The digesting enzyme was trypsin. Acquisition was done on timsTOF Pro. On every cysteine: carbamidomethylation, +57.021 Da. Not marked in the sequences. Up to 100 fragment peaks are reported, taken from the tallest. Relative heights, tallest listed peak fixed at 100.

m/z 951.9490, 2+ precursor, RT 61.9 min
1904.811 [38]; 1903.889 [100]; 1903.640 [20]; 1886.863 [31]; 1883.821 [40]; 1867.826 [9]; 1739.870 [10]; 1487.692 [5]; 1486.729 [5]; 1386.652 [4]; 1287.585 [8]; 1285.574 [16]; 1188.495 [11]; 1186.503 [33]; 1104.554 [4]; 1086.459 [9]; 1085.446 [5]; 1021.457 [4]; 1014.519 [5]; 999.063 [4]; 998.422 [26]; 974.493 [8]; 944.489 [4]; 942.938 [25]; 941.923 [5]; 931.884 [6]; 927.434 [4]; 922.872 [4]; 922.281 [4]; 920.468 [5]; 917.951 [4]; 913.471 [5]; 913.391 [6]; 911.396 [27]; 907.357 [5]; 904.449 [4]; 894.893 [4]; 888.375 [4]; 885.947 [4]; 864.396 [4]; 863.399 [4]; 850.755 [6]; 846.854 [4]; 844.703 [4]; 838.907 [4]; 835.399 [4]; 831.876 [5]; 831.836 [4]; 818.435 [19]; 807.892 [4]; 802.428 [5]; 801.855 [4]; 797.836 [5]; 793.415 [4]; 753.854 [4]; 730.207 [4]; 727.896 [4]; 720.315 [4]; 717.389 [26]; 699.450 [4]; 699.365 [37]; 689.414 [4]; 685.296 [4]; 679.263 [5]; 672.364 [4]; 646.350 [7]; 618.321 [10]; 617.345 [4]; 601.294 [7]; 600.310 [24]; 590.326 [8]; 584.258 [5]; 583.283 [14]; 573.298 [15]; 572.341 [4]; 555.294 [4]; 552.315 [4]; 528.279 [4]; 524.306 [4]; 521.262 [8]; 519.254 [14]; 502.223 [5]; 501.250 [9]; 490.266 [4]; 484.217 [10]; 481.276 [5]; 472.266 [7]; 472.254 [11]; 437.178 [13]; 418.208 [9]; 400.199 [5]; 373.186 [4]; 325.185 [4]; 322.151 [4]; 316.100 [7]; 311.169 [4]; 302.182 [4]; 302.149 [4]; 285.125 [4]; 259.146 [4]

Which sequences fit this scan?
{"QAAFTVVTSSPETFDM(ox)R": 0.99}

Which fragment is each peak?
322.15 = y2, 437.18 = y3, 584.26 = y4, 685.30 = y5, 911.40 = y7, 998.42 = y8, 1085.45 = y9, 1186.50 = y10, 1285.57 = y11, 418.21 = b4, 519.25 = b5, 618.32 = b6, 717.39 = b7, 818.44 = b8, 1021.46 = y9-CH4SO, 400.20 = b4-H2O, 501.25 = b5-H2O, 502.22 = b5-NH3, 600.31 = b6-H2O, 601.29 = b6-NH3, 974.49 = b10-H2O, 590.33 = a6, 942.94 = precursor-H2O++

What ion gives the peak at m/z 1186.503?
m/z: 1186.503 | Ion: y10 | Description: the last 10 residues (TSSPETFDMR), charge 1+

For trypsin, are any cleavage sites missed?
No site was missed.

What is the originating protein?
Vitellogenin 3, phosvitinless (vtg3, A0A6P6KWK8, Carassius auratus), residues 1207 to 1223.